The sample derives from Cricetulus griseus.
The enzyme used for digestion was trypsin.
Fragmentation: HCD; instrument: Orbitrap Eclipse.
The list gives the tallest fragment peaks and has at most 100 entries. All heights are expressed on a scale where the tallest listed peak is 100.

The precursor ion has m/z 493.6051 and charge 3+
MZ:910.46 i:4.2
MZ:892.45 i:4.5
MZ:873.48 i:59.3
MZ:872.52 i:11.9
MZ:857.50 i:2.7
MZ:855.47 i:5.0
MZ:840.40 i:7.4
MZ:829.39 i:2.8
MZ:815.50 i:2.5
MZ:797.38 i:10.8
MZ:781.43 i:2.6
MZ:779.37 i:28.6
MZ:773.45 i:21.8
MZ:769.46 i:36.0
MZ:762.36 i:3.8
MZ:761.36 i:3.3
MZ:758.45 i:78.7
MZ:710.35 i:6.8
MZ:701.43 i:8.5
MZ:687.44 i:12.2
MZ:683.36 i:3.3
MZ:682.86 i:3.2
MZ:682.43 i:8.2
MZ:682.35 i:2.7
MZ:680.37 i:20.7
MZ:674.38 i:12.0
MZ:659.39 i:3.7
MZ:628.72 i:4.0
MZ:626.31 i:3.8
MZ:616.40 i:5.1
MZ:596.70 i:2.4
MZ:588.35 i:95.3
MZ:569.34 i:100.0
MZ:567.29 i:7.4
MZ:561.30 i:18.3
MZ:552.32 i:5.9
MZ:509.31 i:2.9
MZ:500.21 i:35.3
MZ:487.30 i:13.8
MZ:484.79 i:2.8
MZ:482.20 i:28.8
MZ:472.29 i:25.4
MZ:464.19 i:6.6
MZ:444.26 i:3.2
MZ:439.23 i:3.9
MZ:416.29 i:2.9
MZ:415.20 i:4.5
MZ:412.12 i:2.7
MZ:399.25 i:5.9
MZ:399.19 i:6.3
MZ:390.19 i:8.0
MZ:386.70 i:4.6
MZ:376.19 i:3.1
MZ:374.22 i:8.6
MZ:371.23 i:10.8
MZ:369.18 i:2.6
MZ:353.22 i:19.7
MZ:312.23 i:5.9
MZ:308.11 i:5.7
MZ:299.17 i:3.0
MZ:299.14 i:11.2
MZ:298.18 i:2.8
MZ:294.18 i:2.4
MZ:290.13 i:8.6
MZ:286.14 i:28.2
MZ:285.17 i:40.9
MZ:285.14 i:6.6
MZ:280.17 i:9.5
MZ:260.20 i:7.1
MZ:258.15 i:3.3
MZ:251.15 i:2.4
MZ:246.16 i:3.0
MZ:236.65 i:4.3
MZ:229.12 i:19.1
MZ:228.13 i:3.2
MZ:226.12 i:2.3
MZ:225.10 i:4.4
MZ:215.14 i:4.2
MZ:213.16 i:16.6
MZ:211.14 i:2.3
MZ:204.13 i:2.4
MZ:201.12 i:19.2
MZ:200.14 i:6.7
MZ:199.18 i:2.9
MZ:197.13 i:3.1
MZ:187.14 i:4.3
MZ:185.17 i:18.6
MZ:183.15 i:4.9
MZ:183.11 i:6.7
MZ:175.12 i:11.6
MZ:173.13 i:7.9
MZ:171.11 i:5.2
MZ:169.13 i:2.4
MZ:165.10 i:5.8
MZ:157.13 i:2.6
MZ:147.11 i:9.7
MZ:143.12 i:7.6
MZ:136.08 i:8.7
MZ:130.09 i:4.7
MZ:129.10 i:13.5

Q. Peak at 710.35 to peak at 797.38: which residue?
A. A gap of 87.03 fits serine (S), residue mass 87.03.

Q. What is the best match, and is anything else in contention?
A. HSTSSPISLPPVTR 0.99

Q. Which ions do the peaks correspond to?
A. 175.12 = y1, 472.29 = y4, 236.65 = y4^2, 569.34 = y5, 285.17 = y5^2, 682.43 = y6, 769.46 = y7, 225.10 = b2, 500.21 = b5, 299.14 = b6^2, 710.35 = b7, 797.38 = b8, 399.19 = b8^2, 910.46 = b9, 228.13 = y4-NH3^2, 552.32 = y5-NH3, 482.20 = b5-H2O, 290.13 = b6-H2O^2, 779.37 = b8-H2O, 390.19 = b8-H2O^2, 892.45 = b9-H2O, 682.35 = a7, 280.17 = internal SPI-H2O, 294.18 = internal PPV, 298.18 = internal SPI
Probable second peptide in the scan: IDGITIQAR [z=2] - 229.12 = b2, 246.16 = y2, 286.14 = b3, 374.22 = y3, 487.30 = y4, 588.35 = y5, 701.43 = y6, 758.45 = y7, 873.48 = y8